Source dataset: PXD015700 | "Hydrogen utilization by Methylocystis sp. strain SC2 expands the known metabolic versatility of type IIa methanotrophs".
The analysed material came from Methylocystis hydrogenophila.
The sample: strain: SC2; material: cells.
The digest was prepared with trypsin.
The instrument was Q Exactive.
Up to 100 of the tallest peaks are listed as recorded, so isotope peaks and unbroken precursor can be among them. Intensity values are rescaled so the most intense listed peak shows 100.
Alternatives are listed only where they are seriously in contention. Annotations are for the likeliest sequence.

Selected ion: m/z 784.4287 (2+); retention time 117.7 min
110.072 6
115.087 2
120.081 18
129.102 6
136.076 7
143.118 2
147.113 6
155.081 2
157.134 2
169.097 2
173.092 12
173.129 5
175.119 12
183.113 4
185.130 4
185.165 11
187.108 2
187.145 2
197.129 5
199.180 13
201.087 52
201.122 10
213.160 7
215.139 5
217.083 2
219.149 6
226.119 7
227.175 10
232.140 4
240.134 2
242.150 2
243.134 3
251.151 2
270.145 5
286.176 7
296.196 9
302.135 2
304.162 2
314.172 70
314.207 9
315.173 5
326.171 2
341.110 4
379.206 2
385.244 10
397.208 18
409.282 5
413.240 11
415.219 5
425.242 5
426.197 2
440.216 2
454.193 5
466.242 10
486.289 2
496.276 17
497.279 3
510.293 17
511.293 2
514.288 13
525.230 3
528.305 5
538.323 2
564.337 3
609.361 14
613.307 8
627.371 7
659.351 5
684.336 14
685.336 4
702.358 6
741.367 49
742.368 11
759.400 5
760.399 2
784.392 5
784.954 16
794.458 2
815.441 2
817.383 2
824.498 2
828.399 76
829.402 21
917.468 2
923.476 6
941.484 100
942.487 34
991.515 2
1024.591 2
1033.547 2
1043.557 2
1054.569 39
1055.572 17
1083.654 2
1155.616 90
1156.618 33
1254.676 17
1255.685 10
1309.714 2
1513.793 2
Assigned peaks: 175.119 = y1, 232.140 = y2, 379.206 = y3, 466.242 = y4, 613.307 = y5, 741.367 = y7, 828.399 = y8, 941.484 = y9, 1054.569 = y10, 1155.616 = y11, 1254.676 = y12, 201.087 = b2, 314.172 = b3, 413.240 = b4, 514.288 = b5, 627.371 = b6, 923.476 = y9-H2O, 496.276 = b5-H2O, 609.361 = b6-H2O, 173.092 = a2, 286.176 = a3, 385.244 = a4, 486.289 = a5, 173.129 = int VT-CO, 183.113 = int VT-H2O, 185.165 = int LV-CO, 187.145 = int TI-CO, 197.129 = int TI-H2O, 199.180 = int II-CO, 201.122 = int VT, 213.160 = int LV, 215.139 = int TI, 227.175 = int II, 243.134 = int EL, 296.196 = int LVT-H2O, 314.207 = int LVT, 120.081 = Imm-F, 315.173 = b3 isotope, 497.279 = b5-H2O isotope, 742.368 = y7 isotope, 829.402 = y8 isotope, 942.487 = y9 isotope, 1055.572 = y10 isotope, 1156.618 = y11 isotope, 1255.685 = y12 isotope
Peptide candidates:
#1 AELVTIISGAFSFGR: 99%
Modifications: none | Calculated mass: 1566.8406 Da | Mass error: +1.4 ppm | Matched intensity: 79% | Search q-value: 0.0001 | Order not fixed by the main ion series: A1-E2, G9-A10